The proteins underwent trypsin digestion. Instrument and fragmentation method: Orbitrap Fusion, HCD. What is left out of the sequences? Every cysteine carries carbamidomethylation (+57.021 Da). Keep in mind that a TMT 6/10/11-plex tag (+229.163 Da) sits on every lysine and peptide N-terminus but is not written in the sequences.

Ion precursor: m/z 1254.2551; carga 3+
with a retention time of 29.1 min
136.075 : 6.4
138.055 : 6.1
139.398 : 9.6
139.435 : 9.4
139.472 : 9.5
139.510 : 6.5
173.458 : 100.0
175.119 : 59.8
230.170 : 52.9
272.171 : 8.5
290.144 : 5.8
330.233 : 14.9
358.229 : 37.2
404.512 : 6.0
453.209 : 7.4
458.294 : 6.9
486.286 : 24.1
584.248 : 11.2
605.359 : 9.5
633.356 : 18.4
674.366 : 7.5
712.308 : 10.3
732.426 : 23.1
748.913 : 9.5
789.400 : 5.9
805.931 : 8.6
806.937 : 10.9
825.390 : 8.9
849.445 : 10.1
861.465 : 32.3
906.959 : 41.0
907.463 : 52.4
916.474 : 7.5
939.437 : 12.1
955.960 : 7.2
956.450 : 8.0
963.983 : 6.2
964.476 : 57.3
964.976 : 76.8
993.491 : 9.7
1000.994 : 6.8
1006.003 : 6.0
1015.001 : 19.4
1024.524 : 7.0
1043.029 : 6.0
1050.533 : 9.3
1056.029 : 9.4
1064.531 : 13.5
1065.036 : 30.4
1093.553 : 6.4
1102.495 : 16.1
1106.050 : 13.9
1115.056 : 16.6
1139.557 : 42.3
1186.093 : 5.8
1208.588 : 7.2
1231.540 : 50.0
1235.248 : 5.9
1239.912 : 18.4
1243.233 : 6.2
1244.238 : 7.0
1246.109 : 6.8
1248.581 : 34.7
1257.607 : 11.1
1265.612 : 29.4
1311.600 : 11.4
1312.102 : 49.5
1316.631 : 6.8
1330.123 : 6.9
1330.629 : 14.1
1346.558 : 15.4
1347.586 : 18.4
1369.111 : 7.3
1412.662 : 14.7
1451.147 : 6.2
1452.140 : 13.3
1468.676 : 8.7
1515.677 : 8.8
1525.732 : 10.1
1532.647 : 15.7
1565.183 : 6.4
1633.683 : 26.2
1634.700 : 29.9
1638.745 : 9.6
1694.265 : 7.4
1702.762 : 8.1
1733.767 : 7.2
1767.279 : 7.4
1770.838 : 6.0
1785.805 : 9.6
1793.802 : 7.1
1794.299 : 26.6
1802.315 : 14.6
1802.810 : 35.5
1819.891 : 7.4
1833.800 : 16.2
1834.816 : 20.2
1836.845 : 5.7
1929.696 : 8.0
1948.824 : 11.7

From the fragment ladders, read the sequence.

A neutral mass of 3759.743 Da follows from the precursor at m/z 1254.2551 with charge 3+.

The y ions, taken from the C-terminus, build up from water plus a proton (19.018):
y1 175.119: +156.101 = R
y2 290.144: +115.025 = D
y3 453.209: +163.065 = Y
y4 584.248: +131.039 = M
y5 712.308: +128.060 = Q
y6 825.390: +113.082 = L/I
y7 939.437: +114.047 = N
y8 1102.495: +163.058 = Y
y9 1231.540: +129.045 = E
y10 1346.558: +115.018 = D
y11 1532.647: +186.089 = W
y12 1633.683: +101.036 = T
y14 1833.800: +200.117 = perhaps L/I + S, or T + V (order unknown)
y15 1948.824: +115.024 = D
Difference between MH+ and the last y ion: 1811.93 = an unresolved gap

b series, reading in from the N-terminus, initial value a proton (1.007):
b1 358.229: +357.222 = Q with the terminal +229.16
b2 486.286: +128.057 = Q
b3 633.356: +147.070 = F
b4 732.426: +99.070 = V
b5 861.465: +129.039 = E
b6 1024.524: +163.059 = Y
b7 1139.557: +115.033 = D

Across the two ladders, b 1139.557 to the complement of y 1948.824: 673.38 = an unresolved gap

These steps get as far as QQFVEYD[673.38 Da]D[200.117 Da]TWDEYNLQMYDR, leaving the gaps open. Each L may be isoleucine.

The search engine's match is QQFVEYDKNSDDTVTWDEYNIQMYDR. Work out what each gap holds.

673.38 Da is K(+229.16)NSD, whose residues add up to 673.360.
200.117 Da is TV, whose residues add up to 200.116.
Whole peptide: calculated 3759.740 Da, measured 3759.743.

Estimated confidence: very high
Fragment matches: 136.075 [Imm-Y], 175.119 [y1], 230.170 [tag ion], 290.144 [y2], 330.233 [a1], 358.229 [b1], 453.209 [y3], 458.294 [a2], 486.286 [b2], 584.248 [y4], 605.359 [a3], 633.356 [b3], 674.366 [internal-DKNS], 712.308 [y5], 732.426 [b4], 748.913 [b8++], 805.931 [b9++], 825.390 [y6], 849.445 [b10++], 861.465 [b5], 906.959 [b11++], 907.463 [b11++ isotope], 939.437 [y7], 955.960 [b12-NH3++], 964.476 [b12++], 964.976 [b12++ isotope], 1006.003 [b13-H2O++], 1015.001 [b13++], 1024.524 [b6], 1056.029 [b14-NH3++], 1064.531 [b14++], 1065.036 [b14++ isotope], 1102.495 [y8], 1106.050 [b15-H2O++], 1115.056 [b15++], 1139.557 [b7], 1231.540 [y9], 1248.581 [p-NH3+++], 1265.612 [b17++], 1311.600 [y19++], 1330.123 [b18++], 1330.629 [b18++ isotope], 1346.558 [y10], 1369.111 [y20++], 1468.676 [b20++], 1532.647 [y11], 1633.683 [y12], 1634.700 [y12 isotope], 1793.802 [b25++], 1794.299 [b25++ isotope], 1833.800 [y14], 1834.816 [y14 isotope], 1948.824 [y15]